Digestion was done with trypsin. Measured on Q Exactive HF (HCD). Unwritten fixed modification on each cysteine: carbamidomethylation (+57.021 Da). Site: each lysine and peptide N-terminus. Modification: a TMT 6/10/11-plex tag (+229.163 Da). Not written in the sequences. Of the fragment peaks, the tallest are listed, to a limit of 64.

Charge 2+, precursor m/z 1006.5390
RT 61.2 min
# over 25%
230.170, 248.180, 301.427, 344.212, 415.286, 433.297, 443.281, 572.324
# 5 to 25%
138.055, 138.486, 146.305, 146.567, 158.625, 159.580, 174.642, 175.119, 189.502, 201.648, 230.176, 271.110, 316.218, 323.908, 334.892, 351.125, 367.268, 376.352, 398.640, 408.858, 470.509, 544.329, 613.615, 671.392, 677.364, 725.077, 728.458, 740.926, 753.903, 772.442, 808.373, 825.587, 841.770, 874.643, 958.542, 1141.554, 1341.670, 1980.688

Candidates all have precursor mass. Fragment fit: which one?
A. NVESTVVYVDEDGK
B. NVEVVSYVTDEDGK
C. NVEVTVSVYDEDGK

C fits best.

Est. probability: 99%
Peaks accounted for: 230.170 is whole tag; 316.218 is a1; 344.212 is b1; 415.286 is a2; 433.297 is y2; 443.281 is b2; 544.329 is a3; 572.324 is b3; 671.392 is b4; 677.364 is y4; 772.442 is b5; 958.542 is b7; 1141.554 is y8; 1341.670 is y10